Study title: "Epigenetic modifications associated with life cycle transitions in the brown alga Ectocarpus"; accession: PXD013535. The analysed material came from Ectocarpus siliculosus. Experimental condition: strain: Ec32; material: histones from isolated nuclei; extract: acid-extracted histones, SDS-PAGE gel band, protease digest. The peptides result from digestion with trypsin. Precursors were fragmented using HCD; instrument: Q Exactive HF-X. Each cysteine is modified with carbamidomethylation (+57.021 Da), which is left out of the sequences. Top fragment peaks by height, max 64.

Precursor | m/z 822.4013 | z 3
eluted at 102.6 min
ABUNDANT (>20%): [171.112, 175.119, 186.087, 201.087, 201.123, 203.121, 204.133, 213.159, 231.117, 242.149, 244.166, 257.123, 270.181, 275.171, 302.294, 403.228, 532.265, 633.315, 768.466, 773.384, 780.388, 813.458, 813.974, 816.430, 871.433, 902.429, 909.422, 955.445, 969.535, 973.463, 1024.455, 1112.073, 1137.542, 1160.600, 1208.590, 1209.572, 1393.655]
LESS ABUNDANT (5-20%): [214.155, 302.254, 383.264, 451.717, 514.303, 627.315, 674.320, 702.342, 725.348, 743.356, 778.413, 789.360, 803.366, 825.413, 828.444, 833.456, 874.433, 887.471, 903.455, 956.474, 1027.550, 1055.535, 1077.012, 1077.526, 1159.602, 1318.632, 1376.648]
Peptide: VMVETAAAEAVGQALDEFTEGAAGK (99%)
Calculated monoisotopic mass: 2464.1792 Da | Precursor mass error: +1.2 ppm | Share of listed intensity explained: 51% | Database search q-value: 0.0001 | Protein match: NAD(+) kinase (NADK, D8LIF0) | Protein positions: 263-287 | Protein's organism: Ectocarpus siliculosus | Neutral mass: 2464.182 Da | Order not fixed by the main ion series: V1-M2, V3-A7, G12-Q13, G21-A22, G24-K25
Assignments: y2 = 204.133; y3 = 275.171; y5 = 403.228; y6 = 532.265; y7 = 633.315; y8 = 780.388; y9 = 909.422; y10 = 1024.455; y11 = 1137.542; y12 = 1208.590; y14 = 1393.655; b2 = 231.117; b7 = 702.342; b8 = 773.384; b9 = 902.429; b10 = 973.463; y13-H2O = 1318.632; y14-NH3 = 1376.648; b10-H2O = 955.445; a2 = 203.121; a9 = 874.433; int(AV) = 171.112; int(GQ) = 186.087; int(AE) = 201.087; int(GQA) = 257.123